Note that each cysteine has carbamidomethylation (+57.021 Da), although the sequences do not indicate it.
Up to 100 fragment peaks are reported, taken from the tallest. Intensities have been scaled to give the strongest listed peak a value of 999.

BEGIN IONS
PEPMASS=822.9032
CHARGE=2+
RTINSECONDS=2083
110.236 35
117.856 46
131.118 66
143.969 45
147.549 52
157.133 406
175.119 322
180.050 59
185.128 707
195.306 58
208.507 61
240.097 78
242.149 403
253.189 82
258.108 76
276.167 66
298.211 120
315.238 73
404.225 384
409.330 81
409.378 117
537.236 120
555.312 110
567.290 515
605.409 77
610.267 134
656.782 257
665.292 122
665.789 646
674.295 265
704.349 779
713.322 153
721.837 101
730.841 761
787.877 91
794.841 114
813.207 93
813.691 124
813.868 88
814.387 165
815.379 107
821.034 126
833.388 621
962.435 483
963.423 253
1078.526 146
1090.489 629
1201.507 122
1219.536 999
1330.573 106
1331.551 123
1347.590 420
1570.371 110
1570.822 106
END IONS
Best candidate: ALLQEQEEHYQTR - firm, 99%
Mods: none | Elemental formula: C70H109N21O25 | Precursor mass error: +0.9 ppm | Intensity explained: 80% | Cleavages seen: 11 of 12 | Species: Homo sapiens | Precursor neutral mass: 1643.792 Da
Peak labels:
m/z 175.119: y1 +R
m/z 276.167: y2 +T
m/z 404.225: y3 +Q
m/z 567.290: y4 +Y
m/z 704.349: y5 +H
m/z 833.388: y6 +E
m/z 962.435: y7 +E
m/z 1090.489: y8 +Q
m/z 1219.536: y9 +E
m/z 610.267: y9++
m/z 1347.590: y10 +Q
m/z 674.295: y10++
m/z 730.841: y11++ +L
m/z 185.128: b2 +AL
m/z 298.211: b3 +L
m/z 555.312: b5 +QE
m/z 1078.526: b9
m/z 815.379: y6-H2O
m/z 537.236: y8-NH3++
m/z 1201.507: y9-H2O
m/z 1330.573: y10-NH3
m/z 665.292: y10-H2O++
m/z 665.789: y10-NH3++
m/z 721.837: y11-H2O++
m/z 157.133: a2
m/z 814.387: p-NH3++
m/z 240.097: internal QE-H2O
m/z 242.149: internal LQ
m/z 258.108: internal QE

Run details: Derived from Homo sapiens. Precursors were fragmented using HCD.